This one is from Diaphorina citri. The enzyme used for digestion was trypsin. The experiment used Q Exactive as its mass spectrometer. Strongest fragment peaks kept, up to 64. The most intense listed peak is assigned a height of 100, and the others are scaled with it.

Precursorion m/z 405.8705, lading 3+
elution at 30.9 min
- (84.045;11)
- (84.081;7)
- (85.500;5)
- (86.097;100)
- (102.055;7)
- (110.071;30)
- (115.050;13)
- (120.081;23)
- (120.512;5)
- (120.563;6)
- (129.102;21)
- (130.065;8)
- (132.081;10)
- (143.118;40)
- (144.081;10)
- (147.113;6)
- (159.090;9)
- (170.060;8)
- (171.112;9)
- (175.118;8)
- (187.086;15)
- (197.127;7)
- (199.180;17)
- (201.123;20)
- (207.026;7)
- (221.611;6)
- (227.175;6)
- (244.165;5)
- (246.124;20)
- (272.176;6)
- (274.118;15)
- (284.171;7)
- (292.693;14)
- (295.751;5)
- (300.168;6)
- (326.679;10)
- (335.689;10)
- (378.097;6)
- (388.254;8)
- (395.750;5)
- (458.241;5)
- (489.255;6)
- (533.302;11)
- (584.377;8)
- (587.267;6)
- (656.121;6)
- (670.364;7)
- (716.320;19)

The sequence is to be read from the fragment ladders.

Charge 3+ and m/z 405.8705 put the neutral mass of the precursor at 1214.590 Da.

y ladder from the C-terminus, baseline water + proton = 19.018:
y1 147.113: +128.095 = K
y2 284.171: +137.058 = H
y4 458.241: +174.070 = maybe S + S
y6 716.320: +258.079 = maybe E + E
Final y -> MH+: 499.28 = a stretch of undetermined residues

Partial sequence: [499.28 Da][258.079 Da][174.070 Da]HK.

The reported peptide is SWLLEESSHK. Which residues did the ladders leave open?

499.28 = SWLL (calculated 499.279)
258.079 = EE (calculated 258.085)
174.070 = SS (calculated 174.064)
Calculated mass 1214.593 Da; observed 1214.590 Da.

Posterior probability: 0.98
Annotation:
- y1, 147.113
- y2, 284.171
- y4, 458.241
- y6, 716.320
- b2, 274.118
- y1-H2O, 129.102
- a2, 246.124
- E-H2O immonium, 84.045
- K-NH3 immonium, 84.081
- L/I immonium, 86.097
- E immonium, 102.055
- H immonium, 110.071
- W immonium, 159.090